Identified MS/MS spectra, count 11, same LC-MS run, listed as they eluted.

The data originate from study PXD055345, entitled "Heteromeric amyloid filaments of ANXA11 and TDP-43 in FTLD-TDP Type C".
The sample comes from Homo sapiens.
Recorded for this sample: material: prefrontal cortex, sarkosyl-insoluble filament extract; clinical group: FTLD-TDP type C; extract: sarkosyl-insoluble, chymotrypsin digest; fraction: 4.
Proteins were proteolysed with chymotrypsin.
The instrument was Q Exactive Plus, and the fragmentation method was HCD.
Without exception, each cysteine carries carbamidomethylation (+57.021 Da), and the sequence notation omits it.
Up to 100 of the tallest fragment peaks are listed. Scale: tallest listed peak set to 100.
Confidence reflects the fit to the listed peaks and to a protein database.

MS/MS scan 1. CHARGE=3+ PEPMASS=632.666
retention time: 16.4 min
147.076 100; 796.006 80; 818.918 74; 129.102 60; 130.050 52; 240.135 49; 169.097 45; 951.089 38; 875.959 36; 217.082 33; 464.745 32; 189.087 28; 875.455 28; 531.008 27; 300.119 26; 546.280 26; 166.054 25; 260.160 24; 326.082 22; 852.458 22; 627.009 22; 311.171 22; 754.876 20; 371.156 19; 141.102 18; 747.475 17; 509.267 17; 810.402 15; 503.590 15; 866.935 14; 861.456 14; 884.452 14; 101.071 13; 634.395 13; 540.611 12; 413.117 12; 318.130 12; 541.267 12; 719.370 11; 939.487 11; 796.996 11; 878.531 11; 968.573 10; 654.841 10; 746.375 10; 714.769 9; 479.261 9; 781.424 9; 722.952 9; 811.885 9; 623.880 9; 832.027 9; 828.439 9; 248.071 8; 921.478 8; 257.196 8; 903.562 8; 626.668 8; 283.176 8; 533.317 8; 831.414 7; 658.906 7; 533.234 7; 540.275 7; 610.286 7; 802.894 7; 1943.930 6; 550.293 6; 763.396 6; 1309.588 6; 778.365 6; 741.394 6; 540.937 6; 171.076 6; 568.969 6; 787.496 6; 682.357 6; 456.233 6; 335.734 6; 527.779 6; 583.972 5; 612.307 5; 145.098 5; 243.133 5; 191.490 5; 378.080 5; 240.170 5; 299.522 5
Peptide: KKALEEETKNHEAQIQ
Certainty: very high
Theoretical neutral mass: 1894.9749 Da | Explained intensity: 36% | Organism: Homo sapiens | Residues the ladder does not order: A3-E7, T8-H11
Fragment annotation: {"101.071": "immonium Q", "129.102": "b2^2", "130.050": "y1-17", "147.076": "y1", "240.170": "b2-17", "243.133": "y2-17", "257.196": "b2", "260.160": "y2", "626.668": "parent-18^3", "654.841": "b11^2", "719.370": "b12^2", "746.375": "b13-17^2", "754.876": "b13^2", "810.402": "b14-17^2", "811.885": "y14-17^2", "818.918": "b14^2", "828.439": "b7", "866.935": "b15-17^2", "875.455": "b15^2", "875.959": "b15^2 M+1", "884.452": "y15^2", "1309.588": "y11-17"}

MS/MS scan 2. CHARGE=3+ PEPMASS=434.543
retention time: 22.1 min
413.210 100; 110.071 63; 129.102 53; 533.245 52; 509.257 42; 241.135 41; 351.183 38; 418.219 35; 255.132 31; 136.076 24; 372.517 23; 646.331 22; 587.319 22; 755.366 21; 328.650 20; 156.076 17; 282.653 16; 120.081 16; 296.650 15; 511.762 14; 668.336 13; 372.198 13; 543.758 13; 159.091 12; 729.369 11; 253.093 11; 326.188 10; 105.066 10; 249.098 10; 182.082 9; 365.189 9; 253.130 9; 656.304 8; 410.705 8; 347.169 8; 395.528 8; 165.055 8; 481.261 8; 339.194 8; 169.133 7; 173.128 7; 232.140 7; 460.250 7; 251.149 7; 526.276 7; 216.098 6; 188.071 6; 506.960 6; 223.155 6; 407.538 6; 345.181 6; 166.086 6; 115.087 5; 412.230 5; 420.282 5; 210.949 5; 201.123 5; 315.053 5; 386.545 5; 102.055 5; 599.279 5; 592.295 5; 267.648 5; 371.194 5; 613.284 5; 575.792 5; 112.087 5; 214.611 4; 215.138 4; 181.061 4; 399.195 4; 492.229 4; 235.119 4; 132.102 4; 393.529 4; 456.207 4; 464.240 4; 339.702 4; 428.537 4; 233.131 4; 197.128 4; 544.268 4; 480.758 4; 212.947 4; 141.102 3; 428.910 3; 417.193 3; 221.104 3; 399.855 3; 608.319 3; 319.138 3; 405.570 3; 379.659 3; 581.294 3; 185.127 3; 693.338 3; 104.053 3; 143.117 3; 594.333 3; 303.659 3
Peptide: SQRHM(ox)IDGRW
Certainty: very high
Theoretical neutral mass: 1300.6095 Da | Explained intensity: 39% | Organism: Homo sapiens | Residues the ladder does not order: S1-Q2, G8-W10
Fragment annotation: {"104.053": "immonium M", "110.071": "immonium H", "112.087": "immonium R-17", "159.091": "immonium W", "216.098": "b2", "255.132": "b4^2", "328.650": "b5^2", "372.198": "b3", "413.210": "parent-64^3", "418.219": "y3", "428.537": "parent-18^3", "481.261": "a4", "492.229": "b4-17", "509.257": "b4", "533.245": "y4", "592.295": "b5-64", "599.279": "y9-17^2", "646.331": "y5", "729.369": "y6-64"}

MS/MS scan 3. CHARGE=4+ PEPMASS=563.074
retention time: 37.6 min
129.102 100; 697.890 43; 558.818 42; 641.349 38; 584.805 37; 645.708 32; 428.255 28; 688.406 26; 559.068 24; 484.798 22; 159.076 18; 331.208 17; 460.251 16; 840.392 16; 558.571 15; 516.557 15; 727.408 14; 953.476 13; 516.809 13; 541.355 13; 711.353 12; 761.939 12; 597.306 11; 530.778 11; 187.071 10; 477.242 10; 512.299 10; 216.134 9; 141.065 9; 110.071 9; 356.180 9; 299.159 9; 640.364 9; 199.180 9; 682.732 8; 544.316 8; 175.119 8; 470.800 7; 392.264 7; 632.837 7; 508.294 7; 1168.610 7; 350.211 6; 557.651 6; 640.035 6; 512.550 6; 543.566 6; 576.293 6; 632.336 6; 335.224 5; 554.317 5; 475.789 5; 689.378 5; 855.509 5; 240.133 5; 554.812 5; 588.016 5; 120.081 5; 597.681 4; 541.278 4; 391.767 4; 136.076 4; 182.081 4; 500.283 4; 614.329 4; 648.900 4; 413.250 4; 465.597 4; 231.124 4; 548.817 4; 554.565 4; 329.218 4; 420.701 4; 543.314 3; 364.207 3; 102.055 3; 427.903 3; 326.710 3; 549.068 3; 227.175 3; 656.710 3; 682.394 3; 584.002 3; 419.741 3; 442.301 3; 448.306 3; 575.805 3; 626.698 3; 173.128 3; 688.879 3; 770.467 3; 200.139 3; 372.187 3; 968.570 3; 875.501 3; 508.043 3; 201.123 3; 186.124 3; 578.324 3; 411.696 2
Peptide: GEKGKNIKIISKIENHEGVR
Certainty: very high
Theoretical neutral mass: 2248.2652 Da | Explained intensity: 70% | Organism: Homo sapiens | Residues the ladder does not order: S11-K12, G18-V19
Fragment annotation: {"102.055": "immonium E", "110.071": "immonium H", "159.076": "a2", "173.128": "int IS-28", "175.119": "y1", "186.124": "int KG", "187.071": "b2", "199.180": "int II-28", "201.123": "int IS", "216.134": "int SK", "227.175": "int II", "299.159": "y5^2", "329.218": "int ISK", "331.208": "y3", "356.180": "y6^2", "364.207": "b7^2", "372.187": "b4", "411.696": "y7-18^2", "413.250": "int GKNI", "419.741": "b8-17^2", "420.701": "y7^2", "427.903": "y11^3", "428.255": "b8^2", "442.301": "int KIIS", "460.251": "y4", "465.597": "y12^3", "475.789": "b9-18^2", "477.242": "y8^2", "484.798": "b9^2", "500.283": "b5", "508.294": "y13^3", "516.557": "y18^4", "516.809": "y18^4 M+1", "548.817": "y19^4", "549.068": "y19^4 M+1", "558.571": "parent-18^4", "558.818": "parent-17^4", "559.068": "parent-17^4 M+1", "575.805": "y10-18^2", "576.293": "y10-17^2", "584.002": "y15^3", "584.805": "y10^2", "597.306": "y5", "614.329": "b6", "626.698": "y16^3", "632.336": "y11-18^2", "632.837": "y11-17^2", "640.364": "b17^3", "641.349": "y11^2", "645.708": "y17^3", "648.900": "b12^2", "688.406": "y18^3", "688.879": "y12-18^2", "689.378": "y12-17^2", "697.890": "y12^2", "711.353": "y6", "727.408": "b7", "761.939": "y13^2", "840.392": "y7", "855.509": "b8", "875.501": "y15^2", "953.476": "y8", "1168.610": "y10"}

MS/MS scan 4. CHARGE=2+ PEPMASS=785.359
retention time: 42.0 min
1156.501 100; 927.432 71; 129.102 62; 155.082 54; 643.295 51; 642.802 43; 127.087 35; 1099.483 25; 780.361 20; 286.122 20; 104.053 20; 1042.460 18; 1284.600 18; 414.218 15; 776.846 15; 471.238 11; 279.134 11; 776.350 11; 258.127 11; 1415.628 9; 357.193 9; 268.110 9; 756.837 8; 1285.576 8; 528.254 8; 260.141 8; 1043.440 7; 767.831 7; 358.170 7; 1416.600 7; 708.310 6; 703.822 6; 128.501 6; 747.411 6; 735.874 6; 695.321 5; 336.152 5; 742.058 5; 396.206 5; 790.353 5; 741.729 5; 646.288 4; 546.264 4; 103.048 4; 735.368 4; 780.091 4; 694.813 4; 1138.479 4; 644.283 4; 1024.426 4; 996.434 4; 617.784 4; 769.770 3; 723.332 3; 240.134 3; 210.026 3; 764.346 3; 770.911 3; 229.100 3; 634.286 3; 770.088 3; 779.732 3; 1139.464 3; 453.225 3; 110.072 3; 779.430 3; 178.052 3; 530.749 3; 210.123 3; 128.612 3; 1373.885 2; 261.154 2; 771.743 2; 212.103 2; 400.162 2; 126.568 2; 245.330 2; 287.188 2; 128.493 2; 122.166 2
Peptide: GPMKGGN(deam)FGGRSSGPY
Certainty: very high
Theoretical neutral mass: 1568.7042 Da | Explained intensity: 75% | Residues the ladder does not order: G10-R11
Fragment annotation: {"104.053": "immonium M", "127.087": "a2", "155.082": "b2", "229.100": "int PM", "258.127": "a3", "260.141": "int MK", "268.110": "b3-18", "279.134": "y2", "286.122": "b3", "336.152": "y3", "357.193": "int PMK", "358.170": "int KGGN(deam)", "396.206": "b4-18", "414.218": "b4", "453.225": "b5-18", "471.238": "b5", "528.254": "b6", "530.749": "b11^2", "617.784": "b13^2", "634.286": "y13-17^2", "642.802": "y13^2", "643.295": "b7", "646.288": "b14^2", "694.813": "b15^2", "708.310": "y14^2", "723.332": "y7", "756.837": "y15^2", "776.350": "parent-18^2", "776.846": "parent-17^2", "780.361": "y8", "790.353": "b8", "927.432": "y9", "1042.460": "y10", "1099.483": "y11", "1138.479": "y12-18", "1139.464": "y12-17", "1156.501": "y12", "1284.600": "y13", "1415.628": "y14"}

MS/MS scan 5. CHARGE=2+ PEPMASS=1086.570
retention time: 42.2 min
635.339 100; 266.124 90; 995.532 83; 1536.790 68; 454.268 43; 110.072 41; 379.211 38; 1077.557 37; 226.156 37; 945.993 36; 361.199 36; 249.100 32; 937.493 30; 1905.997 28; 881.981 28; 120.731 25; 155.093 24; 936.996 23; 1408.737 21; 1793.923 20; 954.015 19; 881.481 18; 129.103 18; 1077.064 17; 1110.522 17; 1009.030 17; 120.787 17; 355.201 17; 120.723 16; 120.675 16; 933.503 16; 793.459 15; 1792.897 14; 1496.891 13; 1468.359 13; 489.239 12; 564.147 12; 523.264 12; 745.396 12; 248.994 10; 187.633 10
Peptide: HQIGSGKCEIKVAQPKEVY isolated at M+1
Certainty: very high
Theoretical neutral mass: 2170.1205 Da | Explained intensity: 78% | Organism: Homo sapiens | Residues the ladder does not order: H1-Q2, G4-S5, G6-I10, V12-A13, P15-K16
Fragment annotation: {"110.072": "immonium H", "226.156": "int PK", "249.100": "b2-17", "266.124": "b2", "361.199": "b3-18", "379.211": "b3", "454.268": "int PKEV", "523.264": "b5", "635.339": "y5", "745.396": "y6-18", "881.481": "b16^2", "881.981": "b16^2 M+1", "933.503": "y8", "936.996": "b17-18^2", "937.493": "b17-17^2", "945.993": "b17^2", "995.532": "b18^2", "1009.030": "y18-17^2", "1077.064": "parent-18^2", "1077.557": "parent-17^2", "1110.522": "b10", "1408.737": "b13", "1536.790": "b14", "1792.897": "y16", "1905.997": "y17"}

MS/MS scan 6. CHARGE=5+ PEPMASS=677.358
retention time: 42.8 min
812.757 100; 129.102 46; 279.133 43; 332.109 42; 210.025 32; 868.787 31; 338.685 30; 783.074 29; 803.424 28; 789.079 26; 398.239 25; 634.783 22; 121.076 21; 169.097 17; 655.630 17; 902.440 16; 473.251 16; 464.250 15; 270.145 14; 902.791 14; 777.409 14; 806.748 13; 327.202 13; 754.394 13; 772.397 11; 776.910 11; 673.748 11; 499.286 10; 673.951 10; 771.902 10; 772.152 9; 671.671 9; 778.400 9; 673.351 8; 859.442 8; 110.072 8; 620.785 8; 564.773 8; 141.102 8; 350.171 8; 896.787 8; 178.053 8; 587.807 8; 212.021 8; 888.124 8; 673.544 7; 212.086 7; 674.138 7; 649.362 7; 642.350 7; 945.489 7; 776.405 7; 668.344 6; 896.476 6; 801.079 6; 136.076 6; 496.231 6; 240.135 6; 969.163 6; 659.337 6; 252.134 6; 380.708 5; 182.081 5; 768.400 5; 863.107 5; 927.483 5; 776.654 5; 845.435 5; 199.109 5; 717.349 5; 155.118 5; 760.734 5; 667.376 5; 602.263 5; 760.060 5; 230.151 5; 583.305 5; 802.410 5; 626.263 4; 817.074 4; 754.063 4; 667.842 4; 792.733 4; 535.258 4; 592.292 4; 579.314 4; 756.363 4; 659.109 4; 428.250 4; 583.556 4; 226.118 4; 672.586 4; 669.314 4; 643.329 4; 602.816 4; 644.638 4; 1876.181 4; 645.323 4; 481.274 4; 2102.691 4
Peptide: KQEQKGQPRTVSPSTIRDGPSSAPATPTKAPY isolated at M+2
Certainty: high
Theoretical neutral mass: 3379.7484 Da | Explained intensity: 41% | Organism: Homo sapiens | Residues the ladder does not order: K1-K5, G6-S14, T15-S21, P24-A25, T28-K29
Fragment annotation: {"136.076": "immonium Y", "182.081": "y1", "240.135": "b2-17", "252.134": "int PAT-18", "270.145": "int PAT", "279.133": "y2", "327.202": "int PTK", "338.685": "y6^2", "350.171": "y3", "398.239": "int PTKA", "428.250": "int TPTK", "464.250": "y9-18^2", "473.251": "y9^2", "579.314": "y5", "642.350": "b5", "659.337": "y6-17", "673.351": "parent-18^5", "673.544": "parent-17^5", "673.748": "parent-17^5 M+1", "673.951": "parent-17^5 M+2", "760.060": "b21^3", "776.405": "b14^2", "776.910": "b14^2 M+1", "777.409": "y7", "789.079": "b22^3", "812.757": "b23^3", "868.787": "b25^3", "927.483": "y9-18", "945.489": "y9"}

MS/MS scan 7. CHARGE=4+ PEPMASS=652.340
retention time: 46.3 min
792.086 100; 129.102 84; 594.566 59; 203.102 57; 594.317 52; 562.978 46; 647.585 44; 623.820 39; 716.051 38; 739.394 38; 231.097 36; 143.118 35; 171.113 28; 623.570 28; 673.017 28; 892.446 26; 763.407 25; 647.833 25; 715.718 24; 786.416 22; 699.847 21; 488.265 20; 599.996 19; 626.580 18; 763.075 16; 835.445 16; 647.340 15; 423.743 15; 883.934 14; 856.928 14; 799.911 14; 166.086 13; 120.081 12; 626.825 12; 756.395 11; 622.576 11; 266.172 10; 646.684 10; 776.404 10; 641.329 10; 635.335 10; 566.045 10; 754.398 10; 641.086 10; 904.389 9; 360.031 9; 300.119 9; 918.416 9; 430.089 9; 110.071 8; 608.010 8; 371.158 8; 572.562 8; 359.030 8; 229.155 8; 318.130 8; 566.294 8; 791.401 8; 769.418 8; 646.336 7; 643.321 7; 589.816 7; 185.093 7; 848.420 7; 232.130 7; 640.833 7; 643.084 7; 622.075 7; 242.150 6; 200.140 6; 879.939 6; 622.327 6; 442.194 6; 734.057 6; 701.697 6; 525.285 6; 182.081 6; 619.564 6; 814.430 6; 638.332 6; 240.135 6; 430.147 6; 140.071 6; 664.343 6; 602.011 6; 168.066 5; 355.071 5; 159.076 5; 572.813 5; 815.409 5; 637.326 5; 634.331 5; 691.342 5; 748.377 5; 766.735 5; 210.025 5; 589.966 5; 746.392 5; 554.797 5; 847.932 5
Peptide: TESAAKNTDAVRAAKDEVSESRRL isolated at M+2
Certainty: high
Theoretical neutral mass: 2603.3263 Da | Explained intensity: 50% | Organism: Homo sapiens | Residues the ladder does not order: N7-D9, A10-D16, V18-E20, S21-L24
Fragment annotation: {"203.102": "a2", "231.097": "b2", "266.172": "y4^2", "300.119": "b3-18", "318.130": "b3", "371.158": "b4-18", "423.743": "y7^2", "442.194": "b5-18", "488.265": "y8^2", "562.978": "y15^3", "572.562": "y21^4", "572.813": "y21^4 M+1", "594.317": "y22^4", "594.566": "y22^4 M+1", "626.580": "y23^4", "626.825": "y23^4 M+1", "647.340": "parent-18^4", "647.585": "parent-17^4", "647.833": "parent-17^4 M+1", "673.017": "y18^3", "715.718": "y19^3", "716.051": "y19^3 M+1", "739.394": "y20^3", "763.075": "y21^3", "763.407": "y21^3 M+1", "792.086": "y22^3", "815.409": "b16^2", "835.445": "y15-17^2", "879.939": "b17^2", "918.416": "b9"}

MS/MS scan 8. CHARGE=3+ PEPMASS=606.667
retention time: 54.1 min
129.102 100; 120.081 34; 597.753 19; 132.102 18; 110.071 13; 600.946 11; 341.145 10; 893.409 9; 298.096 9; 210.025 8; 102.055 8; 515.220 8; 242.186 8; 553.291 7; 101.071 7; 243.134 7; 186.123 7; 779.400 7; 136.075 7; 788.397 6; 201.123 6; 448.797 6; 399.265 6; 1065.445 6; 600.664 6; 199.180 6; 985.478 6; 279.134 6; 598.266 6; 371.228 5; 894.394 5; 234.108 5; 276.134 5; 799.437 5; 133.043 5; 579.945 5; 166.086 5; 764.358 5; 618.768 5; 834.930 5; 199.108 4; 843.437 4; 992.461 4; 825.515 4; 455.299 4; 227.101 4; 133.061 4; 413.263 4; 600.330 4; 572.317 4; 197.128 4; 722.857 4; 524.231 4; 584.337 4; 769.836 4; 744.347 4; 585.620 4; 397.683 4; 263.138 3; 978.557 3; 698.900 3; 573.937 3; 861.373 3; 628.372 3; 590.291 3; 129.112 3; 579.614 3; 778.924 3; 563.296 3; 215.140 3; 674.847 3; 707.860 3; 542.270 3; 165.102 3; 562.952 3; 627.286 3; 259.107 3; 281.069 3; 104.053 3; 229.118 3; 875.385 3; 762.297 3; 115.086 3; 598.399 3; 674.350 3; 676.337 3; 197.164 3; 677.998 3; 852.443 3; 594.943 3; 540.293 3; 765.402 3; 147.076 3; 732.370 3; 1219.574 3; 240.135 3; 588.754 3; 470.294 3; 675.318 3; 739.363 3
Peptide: LKEVKNLVEKTNCEL isolated at M+1
Certainty: very high
Theoretical neutral mass: 1815.9764 Da | Explained intensity: 24% | Organism: Homo sapiens | Residues the ladder does not order: K10-N12
Fragment annotation: {"102.055": "immonium E", "132.102": "y1", "133.043": "immonium C(cam)", "242.186": "b2", "243.134": "y2-18", "371.228": "b3", "413.263": "b7^2", "455.299": "int VKNL", "470.294": "b4", "553.291": "y9^2", "598.399": "b5", "600.330": "parent-18^3", "600.664": "parent-17^3", "674.350": "y11^2", "674.847": "y11^2 M+1", "698.900": "b12^2", "764.358": "y6", "778.924": "b13^2", "779.400": "y13-18^2", "788.397": "y13^2", "825.515": "b7", "834.930": "b14-17^2", "843.437": "b14^2", "852.443": "y14^2", "875.385": "y7-18", "893.409": "y7", "992.461": "y8", "1219.574": "y10"}

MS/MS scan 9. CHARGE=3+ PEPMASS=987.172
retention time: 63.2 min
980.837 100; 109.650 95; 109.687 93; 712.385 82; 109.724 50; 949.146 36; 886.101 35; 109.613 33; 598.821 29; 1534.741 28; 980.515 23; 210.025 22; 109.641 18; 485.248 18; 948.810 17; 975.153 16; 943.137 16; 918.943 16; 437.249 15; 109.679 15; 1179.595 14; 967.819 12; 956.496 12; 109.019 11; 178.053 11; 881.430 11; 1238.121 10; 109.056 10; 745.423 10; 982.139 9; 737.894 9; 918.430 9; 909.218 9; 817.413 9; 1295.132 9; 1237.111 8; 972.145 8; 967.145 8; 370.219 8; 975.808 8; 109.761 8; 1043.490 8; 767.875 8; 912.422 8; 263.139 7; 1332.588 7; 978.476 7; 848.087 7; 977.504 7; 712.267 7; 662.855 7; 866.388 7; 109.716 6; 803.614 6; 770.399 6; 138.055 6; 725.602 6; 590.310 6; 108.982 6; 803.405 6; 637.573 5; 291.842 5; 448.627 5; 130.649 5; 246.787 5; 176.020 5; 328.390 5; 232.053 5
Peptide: NVRDIKIGPECHDVQPPEGRSRDGLL isolated at M+2
Certainty: high
Theoretical neutral mass: 2956.4937 Da | Explained intensity: 34% | Organism: Homo sapiens | Residues the ladder does not order: N1-R3, I5-E10, C11-D13, G19-L26
Fragment annotation: {"370.219": "b3", "437.249": "y8^2", "485.248": "b4", "590.310": "y11-17^2", "598.821": "y11^2", "662.855": "y12^2", "712.385": "y13^2", "767.875": "b13^2", "817.413": "b14^2", "881.430": "b15^2", "918.430": "y16^2", "978.476": "b17^2", "980.515": "parent-18^3", "980.837": "parent-17^3", "1179.595": "y11-17", "1237.111": "y22^2", "1534.741": "b13"}

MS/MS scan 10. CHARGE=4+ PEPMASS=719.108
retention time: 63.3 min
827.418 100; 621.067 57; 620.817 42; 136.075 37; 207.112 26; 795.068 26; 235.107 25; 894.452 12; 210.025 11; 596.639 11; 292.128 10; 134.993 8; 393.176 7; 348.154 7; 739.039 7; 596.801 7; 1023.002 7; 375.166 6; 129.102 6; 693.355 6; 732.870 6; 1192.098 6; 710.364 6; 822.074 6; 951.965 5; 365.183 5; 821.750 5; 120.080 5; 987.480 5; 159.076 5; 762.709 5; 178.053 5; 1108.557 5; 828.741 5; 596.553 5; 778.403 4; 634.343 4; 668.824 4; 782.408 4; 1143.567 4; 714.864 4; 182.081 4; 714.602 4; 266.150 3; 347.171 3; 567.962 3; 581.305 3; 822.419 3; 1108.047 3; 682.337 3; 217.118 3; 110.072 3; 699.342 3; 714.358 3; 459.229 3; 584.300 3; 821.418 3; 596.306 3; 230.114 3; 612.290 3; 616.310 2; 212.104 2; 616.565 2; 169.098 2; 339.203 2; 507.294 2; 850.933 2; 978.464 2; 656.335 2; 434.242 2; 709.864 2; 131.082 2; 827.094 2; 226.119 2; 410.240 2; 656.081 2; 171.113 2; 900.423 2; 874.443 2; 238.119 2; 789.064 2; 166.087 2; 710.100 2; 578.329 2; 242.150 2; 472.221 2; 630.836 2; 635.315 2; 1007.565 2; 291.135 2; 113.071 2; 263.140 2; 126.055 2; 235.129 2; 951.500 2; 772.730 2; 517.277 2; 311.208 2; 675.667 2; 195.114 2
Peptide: YAGTPPAGLAADSHVKICQRAEGAERF isolated at M+1
Certainty: very high
Theoretical neutral mass: 2871.4086 Da | Explained intensity: 59% | Organism: Homo sapiens | Residues the ladder does not order: Y1-A2, G8-L9, I17-A24, E25-R26
Fragment annotation: {"110.072": "immonium H", "120.080": "immonium F", "131.082": "int GT-28", "136.075": "immonium Y", "159.076": "int GT", "166.087": "y1", "169.098": "int PA", "171.113": "int GL", "195.114": "int PP", "207.112": "a2", "212.104": "int AGT-18", "226.119": "y3^2", "230.114": "int AGT", "235.107": "b2", "242.150": "int AGL", "266.150": "int PPA", "292.128": "b3", "339.203": "int PAGL", "365.183": "a4", "375.166": "b4-18", "393.176": "b4", "410.240": "int PAGLA", "459.229": "y8-18^2", "472.221": "b5-18", "507.294": "int PPAGLA", "596.639": "y15^3", "668.824": "y11^2", "682.337": "y18^3", "714.358": "parent-18^4", "714.602": "parent-17^4", "732.870": "y12^2", "739.039": "y20^3", "762.709": "y21^3", "782.408": "y13^2", "795.068": "y22^3", "827.418": "y23^3", "850.933": "y14^2", "894.452": "y15^2", "951.965": "y16^2", "987.480": "y17^2", "1023.002": "y18^2", "1108.047": "y20^2", "1108.557": "y20^2 M+1", "1143.567": "y21^2", "1192.098": "y22^2"}

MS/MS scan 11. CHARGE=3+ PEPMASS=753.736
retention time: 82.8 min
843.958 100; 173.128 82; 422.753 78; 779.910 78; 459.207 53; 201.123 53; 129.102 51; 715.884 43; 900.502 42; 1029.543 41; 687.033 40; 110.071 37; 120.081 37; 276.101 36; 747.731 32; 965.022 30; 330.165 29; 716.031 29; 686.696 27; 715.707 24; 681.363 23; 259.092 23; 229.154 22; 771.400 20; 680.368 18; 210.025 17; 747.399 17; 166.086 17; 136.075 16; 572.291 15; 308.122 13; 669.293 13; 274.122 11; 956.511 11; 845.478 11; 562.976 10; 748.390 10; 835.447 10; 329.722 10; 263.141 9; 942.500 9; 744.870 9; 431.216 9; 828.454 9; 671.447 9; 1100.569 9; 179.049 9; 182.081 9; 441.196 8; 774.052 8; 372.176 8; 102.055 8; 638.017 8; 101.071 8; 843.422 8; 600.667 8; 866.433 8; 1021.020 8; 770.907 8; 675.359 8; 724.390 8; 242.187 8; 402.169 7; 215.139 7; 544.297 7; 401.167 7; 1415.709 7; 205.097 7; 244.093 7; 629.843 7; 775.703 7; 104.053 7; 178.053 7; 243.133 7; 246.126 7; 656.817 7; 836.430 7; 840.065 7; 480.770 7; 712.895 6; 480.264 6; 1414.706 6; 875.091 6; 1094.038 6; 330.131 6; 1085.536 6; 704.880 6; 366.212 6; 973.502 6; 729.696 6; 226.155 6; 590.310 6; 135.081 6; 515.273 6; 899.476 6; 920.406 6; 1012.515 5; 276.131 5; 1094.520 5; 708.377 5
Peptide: SLEEIKQATGIEDGELRRTL isolated at M+1
Certainty: very high
Theoretical neutral mass: 2257.1914 Da | Explained intensity: 60% | Organism: Homo sapiens | Residues the ladder does not order: G10-E12, G14-E15, L16-L20
Fragment annotation: {"101.071": "immonium Q", "102.055": "immonium E", "173.128": "a2", "201.123": "b2", "215.139": "y2-18", "242.187": "int IK", "243.133": "int LE", "259.092": "int EE", "329.722": "y5^2", "330.165": "b3", "372.176": "int LEE", "422.753": "y7^2", "431.216": "a4", "441.196": "b4-18", "459.207": "b4", "480.264": "y8^2", "480.770": "y8^2 M+1", "544.297": "a5", "572.291": "b5", "629.843": "y11^2", "680.368": "y12^2", "686.696": "y18^3", "687.033": "y18^3 M+1", "715.884": "y13^2", "724.390": "y19^3", "747.399": "parent-18^3", "747.731": "parent-17^3", "770.907": "y14-18^2", "771.400": "y14-17^2", "779.910": "y14^2", "828.454": "b7", "835.447": "y15-17^2", "843.958": "y15^2", "899.476": "b8", "900.502": "y16^2", "942.500": "y8-17", "956.511": "y17-17^2", "965.022": "y17^2", "1021.020": "y18-17^2", "1029.543": "y18^2", "1414.706": "b13", "1415.709": "b13 M+1"}